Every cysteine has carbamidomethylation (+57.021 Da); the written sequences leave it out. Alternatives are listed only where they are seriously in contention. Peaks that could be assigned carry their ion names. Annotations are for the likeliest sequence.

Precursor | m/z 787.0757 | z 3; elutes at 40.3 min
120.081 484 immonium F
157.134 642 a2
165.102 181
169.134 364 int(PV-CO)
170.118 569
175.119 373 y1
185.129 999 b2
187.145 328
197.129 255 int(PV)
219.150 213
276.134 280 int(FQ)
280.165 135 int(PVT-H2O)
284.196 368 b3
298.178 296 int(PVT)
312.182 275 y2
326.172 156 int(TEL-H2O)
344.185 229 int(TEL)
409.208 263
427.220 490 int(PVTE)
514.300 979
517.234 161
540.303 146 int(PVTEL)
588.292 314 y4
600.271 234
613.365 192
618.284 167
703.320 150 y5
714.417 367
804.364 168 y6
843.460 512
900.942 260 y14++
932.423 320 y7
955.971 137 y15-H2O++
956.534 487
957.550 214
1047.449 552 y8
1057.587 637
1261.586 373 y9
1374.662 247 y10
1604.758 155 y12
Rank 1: ALVFQPVTELK(hib)DQTDFEHR
Estimated confidence: 0.90
PTMs: hydroxyisobutyrylation on K11
Formula: C106H163N27O34
Precursor error: +8.3 ppm
Explained intensity: 60%
Organism: Mus musculus
Measured neutral mass: 2358.205 Da

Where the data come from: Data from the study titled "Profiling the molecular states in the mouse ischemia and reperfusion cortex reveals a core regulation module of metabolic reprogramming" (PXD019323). The origin of the sample is Mus musculus. For digestion, trypsin was used. Spectra were acquired by HCD fragmentation; the instrument was Q Exactive Plus.